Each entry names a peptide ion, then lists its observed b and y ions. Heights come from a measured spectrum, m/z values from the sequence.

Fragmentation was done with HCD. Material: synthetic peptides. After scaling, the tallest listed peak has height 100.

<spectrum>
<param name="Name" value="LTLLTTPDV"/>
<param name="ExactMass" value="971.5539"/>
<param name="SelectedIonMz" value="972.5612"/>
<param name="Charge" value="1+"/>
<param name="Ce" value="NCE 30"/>
<moz>215.139 233.113 328.223 330.166 431.214 441.307 542.355 643.403</moz>
<RelativeIntensity>26 6 33 100 34 20 5 9</RelativeIntensity>
<ann>"b(2)" "y(2)" "b(3)" "y(3)" "y(4)" "b(4)" "b(5)" "b(6)"</ann>
</spectrum>

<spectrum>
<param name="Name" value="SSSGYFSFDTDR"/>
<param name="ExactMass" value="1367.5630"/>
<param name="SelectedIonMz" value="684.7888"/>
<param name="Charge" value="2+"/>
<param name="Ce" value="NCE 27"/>
<moz>175.071 175.119 290.146 319.125 391.194 444.198 482.188 506.221 525.730 597.757 629.257 641.273 653.289 740.321 887.389 1050.453 1107.474 1194.506</moz>
<RelativeIntensity>13 8 3 7 11 2 9 18 3 4 3 1 26 78 100 19 24 17</RelativeIntensity>
<ann>"b(2)" "y(1)" "y(2)" "b(4)" "y(3)" "y(7)^2+" "b(5)" "y(4)" "y(8)^2+" "y(10)^2+" "b(6)" "y(11)^2+" "y(5)" "y(6)" "y(7)" "y(8)" "y(9)" "y(10)"</ann>
</spectrum>

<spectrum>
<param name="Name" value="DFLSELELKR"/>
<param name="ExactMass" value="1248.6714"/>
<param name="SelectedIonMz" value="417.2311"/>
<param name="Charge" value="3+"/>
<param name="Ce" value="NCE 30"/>
<moz>175.119 208.653 263.103 303.214 329.716 394.237 416.298 437.753 494.295 545.341 658.425 787.467 874.499</moz>
<RelativeIntensity>21 2 32 9 28 13 28 100 57 51 62 34 48</RelativeIntensity>
<ann>"y(1)" "y(3)^2+" "b(2)" "y(2)" "y(5)^2+" "y(6)^2+" "y(3)" "y(7)^2+" "y(8)^2+" "y(4)" "y(5)" "y(6)" "y(7)"</ann>
</spectrum>

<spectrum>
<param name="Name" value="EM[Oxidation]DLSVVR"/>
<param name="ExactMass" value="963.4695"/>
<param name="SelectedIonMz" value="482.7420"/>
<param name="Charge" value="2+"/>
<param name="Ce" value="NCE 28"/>
<moz>175.119 274.187 277.085 373.256 392.112 418.221 460.288 573.372 688.399 835.434</moz>
<RelativeIntensity>15 20 5 24 2 4 100 23 73 2</RelativeIntensity>
<ann>"y(1)" "y(2)" "b(2)" "y(3)" "b(3)" "y(7)^2+" "y(4)" "y(5)" "y(6)" "y(7)"</ann>
</spectrum>